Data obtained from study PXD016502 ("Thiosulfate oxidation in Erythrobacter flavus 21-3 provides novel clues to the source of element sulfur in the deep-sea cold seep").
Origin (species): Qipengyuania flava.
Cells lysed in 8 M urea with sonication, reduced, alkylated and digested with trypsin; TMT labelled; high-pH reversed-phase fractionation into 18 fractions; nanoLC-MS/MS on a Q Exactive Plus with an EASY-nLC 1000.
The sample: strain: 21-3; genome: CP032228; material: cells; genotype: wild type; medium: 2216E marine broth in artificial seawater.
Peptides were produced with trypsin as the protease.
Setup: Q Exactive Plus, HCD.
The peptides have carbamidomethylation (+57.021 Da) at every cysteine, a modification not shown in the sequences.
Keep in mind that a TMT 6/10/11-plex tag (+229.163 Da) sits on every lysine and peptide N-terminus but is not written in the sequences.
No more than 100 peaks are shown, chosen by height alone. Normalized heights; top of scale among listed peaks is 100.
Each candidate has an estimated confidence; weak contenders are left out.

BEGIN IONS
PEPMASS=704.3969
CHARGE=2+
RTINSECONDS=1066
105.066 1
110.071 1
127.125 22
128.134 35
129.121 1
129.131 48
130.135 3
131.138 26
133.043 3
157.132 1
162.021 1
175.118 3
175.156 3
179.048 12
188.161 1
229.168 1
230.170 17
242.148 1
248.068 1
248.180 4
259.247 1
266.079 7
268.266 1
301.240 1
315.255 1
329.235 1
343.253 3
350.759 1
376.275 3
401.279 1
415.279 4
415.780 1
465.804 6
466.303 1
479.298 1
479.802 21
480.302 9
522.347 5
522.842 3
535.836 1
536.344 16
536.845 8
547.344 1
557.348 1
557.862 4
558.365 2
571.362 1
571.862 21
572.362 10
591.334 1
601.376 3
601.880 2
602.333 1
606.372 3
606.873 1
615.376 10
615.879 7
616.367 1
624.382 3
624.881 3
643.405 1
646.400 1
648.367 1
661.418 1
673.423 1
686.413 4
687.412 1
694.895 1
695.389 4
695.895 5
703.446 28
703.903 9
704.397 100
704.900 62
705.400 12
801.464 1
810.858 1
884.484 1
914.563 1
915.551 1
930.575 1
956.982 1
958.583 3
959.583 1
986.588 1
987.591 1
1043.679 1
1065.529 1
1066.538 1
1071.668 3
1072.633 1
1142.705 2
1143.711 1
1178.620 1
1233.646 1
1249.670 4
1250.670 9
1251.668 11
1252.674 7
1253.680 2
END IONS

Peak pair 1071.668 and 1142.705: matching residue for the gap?
The spacing comes out at 71.037. That corresponds to alanine (A), residue mass 71.037.

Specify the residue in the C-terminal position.
Cysteine, symbol C.

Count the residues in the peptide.
It contains 8 residues.

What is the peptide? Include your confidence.
IKEELASC [fairly high, 90%]

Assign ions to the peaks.
127.125 tag reporter; 128.134 tag reporter; 129.131 tag reporter; 130.135 tag reporter; 131.138 tag reporter; 133.043 imm(C(cam)); 179.048 y1; 230.170 whole tag; 248.068 y2-H2O; 266.079 y2; 315.255 a1; 343.253 b1; 479.802 b4++; 480.302 b4++ isotope; 536.344 b5++; 536.845 b5++ isotope; 571.862 b6++; 572.362 b6++ isotope; 606.372 b7-H2O++; 606.873 b7-H2O++ isotope; 615.376 b7++; 615.879 b7++ isotope; 695.389 p-H2O++; 695.895 p-NH3++; 704.397 p++; 704.900 p++ isotope; 705.400 p++ 2nd isotope; 958.583 b4; 959.583 b4 isotope; 1043.679 a5; 1065.529 y7; 1066.538 y7 isotope; 1071.668 b5; 1142.705 b6; 1143.711 b6 isotope

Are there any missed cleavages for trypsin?
1 missed, following K2.

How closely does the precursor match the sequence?
We calculate m/z 704.3995, so the error is -3.7 ppm.

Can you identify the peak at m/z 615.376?
m/z 615.376: b7++, the first 7 residues (IKEELAS), charge 2+.

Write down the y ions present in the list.
y1, y2 and y7.